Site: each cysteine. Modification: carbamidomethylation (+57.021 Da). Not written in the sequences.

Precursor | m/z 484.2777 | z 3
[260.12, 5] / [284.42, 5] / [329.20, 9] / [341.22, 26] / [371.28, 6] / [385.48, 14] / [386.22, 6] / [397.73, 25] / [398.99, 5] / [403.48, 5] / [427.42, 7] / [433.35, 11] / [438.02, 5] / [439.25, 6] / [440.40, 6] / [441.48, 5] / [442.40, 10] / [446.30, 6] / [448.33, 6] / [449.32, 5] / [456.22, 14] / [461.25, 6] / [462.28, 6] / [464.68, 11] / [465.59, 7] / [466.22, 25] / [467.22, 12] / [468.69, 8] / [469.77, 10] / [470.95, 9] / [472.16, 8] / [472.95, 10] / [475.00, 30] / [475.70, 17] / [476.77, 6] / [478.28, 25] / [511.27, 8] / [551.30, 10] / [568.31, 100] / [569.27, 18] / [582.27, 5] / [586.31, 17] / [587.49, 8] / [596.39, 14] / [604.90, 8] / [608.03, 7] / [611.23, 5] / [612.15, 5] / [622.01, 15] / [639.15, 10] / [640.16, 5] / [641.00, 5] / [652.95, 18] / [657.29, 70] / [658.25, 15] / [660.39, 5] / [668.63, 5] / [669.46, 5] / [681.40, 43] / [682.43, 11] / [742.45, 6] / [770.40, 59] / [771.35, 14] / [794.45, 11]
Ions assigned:
mz,ion
568.31,y5
657.29,b6 or y12(2+)
770.40,b7
681.40,y6
341.22,y6(2+)
397.73,y7(2+)
478.28,precursor-H2O(3+)
569.27,y5 13C
652.95,b12(2+)
586.31,b5
622.01,y11(2+)
596.39,b11(2+)
771.35,b7 13C
682.43,y6 13C
794.45,y7
433.35,y8(2+) or b8-H2O(2+)
551.30,y5-NH3
442.40,b8(2+)
329.20,b6(2+)
587.49,b5 13C
511.27,y4
260.12,y2
Possible peptides:
1. HAYTLALLGNHLK [99%]
Modified residues: none
Explained intensity: 60%
Cleavages seen: 8 of 12
Precursor neutral mass: 1449.811 Da
Termini: one end was not made by the enzyme
Order not fixed by the main ion series: H1-A2, Y3-L5, N10-H11

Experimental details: Conditions of this sample: run type: standard; material: synthetic tryptic peptide pool. Recorded with CID fragmentation (instrument: Orbitrap Fusion ETD). Fragment tolerance: 0.5 m/z. Material: synthetic peptides.